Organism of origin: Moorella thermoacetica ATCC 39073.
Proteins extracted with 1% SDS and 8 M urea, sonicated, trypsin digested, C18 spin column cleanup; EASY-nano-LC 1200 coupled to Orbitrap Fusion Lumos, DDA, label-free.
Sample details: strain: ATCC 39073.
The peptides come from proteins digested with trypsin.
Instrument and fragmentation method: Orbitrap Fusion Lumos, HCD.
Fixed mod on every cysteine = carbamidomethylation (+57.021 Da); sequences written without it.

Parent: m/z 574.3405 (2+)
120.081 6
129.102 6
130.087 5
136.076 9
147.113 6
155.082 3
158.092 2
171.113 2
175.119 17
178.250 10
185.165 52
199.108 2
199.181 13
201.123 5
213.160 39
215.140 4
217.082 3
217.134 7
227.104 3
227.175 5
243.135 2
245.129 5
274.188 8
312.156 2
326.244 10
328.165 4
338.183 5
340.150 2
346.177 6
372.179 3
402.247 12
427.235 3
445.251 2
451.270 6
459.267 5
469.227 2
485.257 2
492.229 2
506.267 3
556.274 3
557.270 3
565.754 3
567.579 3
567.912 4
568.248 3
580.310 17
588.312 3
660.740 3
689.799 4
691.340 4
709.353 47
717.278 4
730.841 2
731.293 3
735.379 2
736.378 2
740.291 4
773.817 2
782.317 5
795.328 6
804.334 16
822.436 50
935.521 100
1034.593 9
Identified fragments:
ion	m/z
imm(Y)	136.08
y1-NH3	158.09
y1	175.12
a2	185.17
internal-LL-CO	199.18
b2	213.16
internal-LE-CO	215.14
internal-LL	227.18
internal-LE	243.14
b3	326.24
y2	338.18
y5-H2O++	346.18
internal-LEE	372.18
y3	451.27
y4	580.31
y5-H2O	691.34
y5	709.35
y6	822.44
y7	935.52
y8	1034.59
Best candidate: LVLLEELYR
Conf.: confident
Modified residues: none | Molecular formula: C54H90N12O15 | Calculated mass: 1146.6649 Da | Matched intensity: 68% | Bonds covered: 8 of 8 | Taxon: Moorella thermoacetica | Measured neutral mass: 1146.666 Da | Residues the ladder does not order: none